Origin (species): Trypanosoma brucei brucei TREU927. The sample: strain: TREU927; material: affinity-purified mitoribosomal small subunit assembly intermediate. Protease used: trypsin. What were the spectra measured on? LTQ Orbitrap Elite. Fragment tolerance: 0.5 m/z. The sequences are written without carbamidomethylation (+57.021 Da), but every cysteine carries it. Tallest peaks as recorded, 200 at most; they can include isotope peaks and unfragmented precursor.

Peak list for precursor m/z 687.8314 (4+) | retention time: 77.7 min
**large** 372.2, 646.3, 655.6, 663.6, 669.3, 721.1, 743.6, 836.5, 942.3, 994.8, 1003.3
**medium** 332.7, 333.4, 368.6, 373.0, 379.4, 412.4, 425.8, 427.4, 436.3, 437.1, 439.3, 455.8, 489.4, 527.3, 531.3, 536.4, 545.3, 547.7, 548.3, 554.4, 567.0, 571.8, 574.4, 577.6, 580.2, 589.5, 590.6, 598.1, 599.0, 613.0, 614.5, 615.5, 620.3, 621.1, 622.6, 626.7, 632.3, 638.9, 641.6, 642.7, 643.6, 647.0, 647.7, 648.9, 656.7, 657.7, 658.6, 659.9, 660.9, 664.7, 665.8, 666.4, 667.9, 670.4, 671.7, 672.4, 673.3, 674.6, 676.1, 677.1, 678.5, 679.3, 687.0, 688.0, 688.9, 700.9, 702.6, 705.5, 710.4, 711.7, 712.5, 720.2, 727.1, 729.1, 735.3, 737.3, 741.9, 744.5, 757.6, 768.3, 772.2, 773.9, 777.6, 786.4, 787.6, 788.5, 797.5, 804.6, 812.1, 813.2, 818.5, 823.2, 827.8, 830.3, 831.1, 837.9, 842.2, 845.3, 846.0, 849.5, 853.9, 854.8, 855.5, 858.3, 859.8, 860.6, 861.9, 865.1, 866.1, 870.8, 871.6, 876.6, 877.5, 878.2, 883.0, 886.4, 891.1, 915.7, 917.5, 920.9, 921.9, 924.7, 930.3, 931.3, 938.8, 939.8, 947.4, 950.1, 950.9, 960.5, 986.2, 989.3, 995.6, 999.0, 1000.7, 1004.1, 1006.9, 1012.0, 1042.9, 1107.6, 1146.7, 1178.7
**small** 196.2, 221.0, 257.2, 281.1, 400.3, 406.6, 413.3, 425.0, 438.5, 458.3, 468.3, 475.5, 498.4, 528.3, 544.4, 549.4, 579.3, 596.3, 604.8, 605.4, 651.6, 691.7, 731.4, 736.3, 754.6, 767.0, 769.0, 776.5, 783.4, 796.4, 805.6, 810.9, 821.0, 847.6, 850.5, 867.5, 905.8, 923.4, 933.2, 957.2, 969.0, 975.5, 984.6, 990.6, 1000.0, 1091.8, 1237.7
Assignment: QLGMDHALEEALMLSSEQPPLNFR and a sodium ion in place of a proton (+21.982 Da), position not fixed by the fragments (0.90)
From protein: Uncharacterized protein (Tb10.389.1710, Q389D7) | Measured neutral mass: 2747.296 Da
Peak identities: 372.2 y6++, 545.3 b5, 646.3 y5, 721.1 y12++, 743.6 y6, 744.5 y6 isotope, 777.6 y13++, 813.2 y14++, 836.5 y22+++, 871.6 y7, 877.5 y15++, 942.3 y16++, 994.8 b18-H2O++, 1003.3 b18++